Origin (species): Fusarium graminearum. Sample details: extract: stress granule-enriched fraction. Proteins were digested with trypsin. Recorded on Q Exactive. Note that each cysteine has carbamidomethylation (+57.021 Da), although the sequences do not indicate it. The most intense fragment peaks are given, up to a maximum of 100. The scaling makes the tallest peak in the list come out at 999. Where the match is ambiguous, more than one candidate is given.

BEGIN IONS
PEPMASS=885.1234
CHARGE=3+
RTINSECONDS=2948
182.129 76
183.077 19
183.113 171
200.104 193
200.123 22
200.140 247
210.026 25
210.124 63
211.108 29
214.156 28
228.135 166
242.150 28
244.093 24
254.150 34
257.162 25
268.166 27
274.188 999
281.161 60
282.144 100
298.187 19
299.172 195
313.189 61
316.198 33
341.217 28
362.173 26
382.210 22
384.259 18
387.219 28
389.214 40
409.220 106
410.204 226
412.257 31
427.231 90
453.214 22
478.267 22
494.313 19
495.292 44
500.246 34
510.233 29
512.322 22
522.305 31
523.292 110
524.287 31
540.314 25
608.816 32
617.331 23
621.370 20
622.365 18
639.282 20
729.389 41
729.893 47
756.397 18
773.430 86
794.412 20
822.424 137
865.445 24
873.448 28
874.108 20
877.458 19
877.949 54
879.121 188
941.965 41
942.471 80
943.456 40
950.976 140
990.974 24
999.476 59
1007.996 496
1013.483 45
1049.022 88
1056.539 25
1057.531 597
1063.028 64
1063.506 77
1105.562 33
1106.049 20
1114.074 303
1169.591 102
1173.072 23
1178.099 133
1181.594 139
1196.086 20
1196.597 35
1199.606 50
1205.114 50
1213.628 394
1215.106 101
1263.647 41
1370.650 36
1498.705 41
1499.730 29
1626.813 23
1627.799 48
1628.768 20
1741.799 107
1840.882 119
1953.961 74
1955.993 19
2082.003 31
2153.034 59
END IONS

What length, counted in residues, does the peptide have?
24 residues long.

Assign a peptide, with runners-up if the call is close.
  QVAQIVNEQGEQLGSIADRVEDVR, almost certain

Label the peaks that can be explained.
200.104 AQ internal | 200.140 a2 | 210.124 b2-H2O | 211.108 b2-NH3 | 214.156 QI-CO internal | 228.135 b2 | 242.150 QI internal | 244.093 NE internal | 257.162 y2-NH3 | 274.188 y2 | 281.161 b3-H2O | 282.144 b3-NH3 | 299.172 b3 | 313.189 AQI internal | 341.217 QIV internal | 387.219 y6^2 | 389.214 y3 | 409.220 b4-H2O | 410.204 b4-NH3 | 412.257 VAQI internal | 427.231 b4 | 500.246 y4-H2O | 512.322 a5 | 522.305 b5-H2O | 523.292 b5-NH3 | 540.314 b5 | 608.816 y11^2 | 617.331 y5 | 621.370 b6-H2O | 729.389 y13^2 | 729.893 y13^2 isotope | 756.397 y6-NH3 | 773.430 y6 | 822.424 y15^2 | 865.445 b8-NH3 | 879.121 precursor-H2O^3 | 941.965 y17-H2O^2 | 942.471 y8-NH3 | 950.976 y17^2 | 999.476 y18-NH3^2 | 1007.996 y18^2 | 1049.022 y19-NH3^2 | 1057.531 y19^2 | 1105.562 y20-NH3^2 | 1114.074 y20^2 | 1169.591 y21-NH3^2 | 1178.099 y21^2 | 1181.594 b22-H2O^2 | 1196.597 b11 | 1199.606 y11-NH3 | 1205.114 y22-NH3^2 | 1213.628 y22^2 | 1626.813 y15-NH3

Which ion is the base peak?
The ion y2 accounts for m/z 274.188: the last 2 residues (VR), charge 1+.

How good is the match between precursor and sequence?
Against the calculated m/z of 885.1228, the error is +0.6 ppm.

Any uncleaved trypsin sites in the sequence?
Yes: after R19 (1 in all).

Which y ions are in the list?
y2, y3, y5, y6, y11, y13, y15, y17, y18, y19, y20, y21 and y22.